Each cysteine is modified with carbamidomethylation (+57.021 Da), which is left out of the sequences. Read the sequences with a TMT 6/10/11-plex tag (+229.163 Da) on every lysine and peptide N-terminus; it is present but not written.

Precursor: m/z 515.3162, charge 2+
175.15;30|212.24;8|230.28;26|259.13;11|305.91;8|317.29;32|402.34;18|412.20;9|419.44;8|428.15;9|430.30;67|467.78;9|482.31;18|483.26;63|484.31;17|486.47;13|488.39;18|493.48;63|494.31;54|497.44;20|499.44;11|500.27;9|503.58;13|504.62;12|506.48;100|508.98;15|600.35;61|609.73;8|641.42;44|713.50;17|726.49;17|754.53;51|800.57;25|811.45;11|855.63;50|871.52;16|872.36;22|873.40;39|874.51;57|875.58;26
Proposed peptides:
1. SIPNLTR - 0.99
Monoisotopic mass: 1028.6181 Da
Matched intensity: 47%
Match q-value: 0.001
Measured neutral mass: 1028.618 Da
Order taken from the database: P3-N4
Peak identities: {"175.15": "y1", "259.13": "y2-NH3", "317.29": "b1", "402.34": "a2", "419.44": "b6-H2O 2+", "430.30": "b2", "499.44": "a3", "506.48": "precursor-H2O 2+", "600.35": "y5", "641.42": "b4", "713.50": "y6", "726.49": "a5", "754.53": "b5", "855.63": "b6"}

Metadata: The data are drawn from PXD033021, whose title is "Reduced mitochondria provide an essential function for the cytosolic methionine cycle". The sample was sourced from Paratrimastix pyriformis. The sample: material: cells; tmt channels: differential centrifugation subcellular fractions (LOPIT). The protein sample was treated with trypsin for digestion. Mass spectrometer Orbitrap Fusion, fragmentation CID. MS2 resolution: low (0.5 m/z tolerance).